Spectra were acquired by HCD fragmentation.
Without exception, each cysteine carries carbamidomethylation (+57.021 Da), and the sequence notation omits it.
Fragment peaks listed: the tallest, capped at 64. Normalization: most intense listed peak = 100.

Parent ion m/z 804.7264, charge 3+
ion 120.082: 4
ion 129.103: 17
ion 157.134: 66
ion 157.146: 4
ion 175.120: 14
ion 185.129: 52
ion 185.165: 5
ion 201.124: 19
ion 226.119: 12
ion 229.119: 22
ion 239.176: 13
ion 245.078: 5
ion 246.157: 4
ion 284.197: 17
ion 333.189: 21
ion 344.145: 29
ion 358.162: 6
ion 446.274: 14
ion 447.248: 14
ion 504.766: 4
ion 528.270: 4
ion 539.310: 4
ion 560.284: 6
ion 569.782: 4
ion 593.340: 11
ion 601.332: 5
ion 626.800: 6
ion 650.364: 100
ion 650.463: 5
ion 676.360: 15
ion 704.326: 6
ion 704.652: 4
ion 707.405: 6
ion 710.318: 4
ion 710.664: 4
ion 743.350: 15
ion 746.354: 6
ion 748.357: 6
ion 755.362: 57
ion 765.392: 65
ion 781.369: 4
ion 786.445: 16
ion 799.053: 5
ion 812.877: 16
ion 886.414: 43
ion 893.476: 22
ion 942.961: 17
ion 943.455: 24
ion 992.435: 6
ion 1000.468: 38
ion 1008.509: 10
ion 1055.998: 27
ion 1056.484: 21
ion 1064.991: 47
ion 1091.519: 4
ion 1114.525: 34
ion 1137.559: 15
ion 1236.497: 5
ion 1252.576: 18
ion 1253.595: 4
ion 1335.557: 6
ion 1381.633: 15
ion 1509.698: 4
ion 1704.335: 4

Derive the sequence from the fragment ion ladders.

The 3+ precursor at m/z 804.7264 corresponds to a neutral mass of 2411.157 Da.

We read the y series from the C-terminus, starting from water plus a proton (19.018):
y1 175.120: +156.102 = R
y2 246.157: +71.037 = A
y3 333.189: +87.032 = S
y4 446.274: +113.085 = L/I
y5 593.340: +147.066 = F
y6 650.364: +57.024 = G
y7 765.392: +115.028 = D
y8 893.476: +128.084 = K
y9 1008.509: +115.033 = D
y10 1137.559: +129.050 = E
y11 1252.576: +115.017 = D
y12 1381.633: +129.057 = E
Remaining mass between the last y ion and MH+: 1030.53 = a gap of unknown composition

b ladder, starting at 1.007 for a proton, read from the N-terminus:
b2 185.129: +184.122 = tentatively A + L/I, order unknown
b3 284.197: +99.068 = V
b5 528.270: +244.073 = tentatively D + E, or M(+15.99) + P, order unknown

b 528.270 plus y 1381.633 differs from the neutral mass plus two protons by 503.27 = a gap of unknown composition

Together the steps give [184.122 Da]V[244.073 Da][503.27 Da]EDEDKDGFLSAR, with each open stretch written as its mass. I and L are not distinguished.

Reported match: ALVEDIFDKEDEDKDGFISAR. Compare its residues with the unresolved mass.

184.122 = AL (calculated 184.121)
244.073 = ED (calculated 244.070)
503.27 = IFDK (calculated 503.274)
Calculated mass 2411.149 Da; observed 2411.157 Da.

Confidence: very high
Fragment assignments: 120.082 (immonium F), 157.134 (a2), 175.120 (y1), 185.129 (b2), 201.124 (internal IS), 229.119 (internal VE), 245.078 (internal ED), 246.157 (y2), 284.197 (b3), 333.189 (y3), 344.145 (internal VED), 358.162 (internal EDI), 446.274 (y4), 447.248 (y8^2+), 504.766 (y9^2+), 528.270 (b5), 560.284 (y10-H2O^2+), 593.340 (y5), 626.800 (y11^2+), 650.364 (y6), 743.350 (y19^3+), 746.354 (y13-H2O^2+), 748.357 (y7-NH3), 755.362 (y13^2+), 765.392 (y7), 799.053 (precursor-NH3^3+), 812.877 (y14^2+), 886.414 (y15^2+), 893.476 (y8), 942.961 (y16^2+), 943.455 (y16^2+ 13C), 1000.468 (y17^2+), 1008.509 (y9), 1055.998 (y18-H2O^2+), 1056.484 (y18-NH3^2+), 1064.991 (y18^2+), 1114.525 (y19^2+), 1137.559 (y10), 1252.576 (y11), 1381.633 (y12)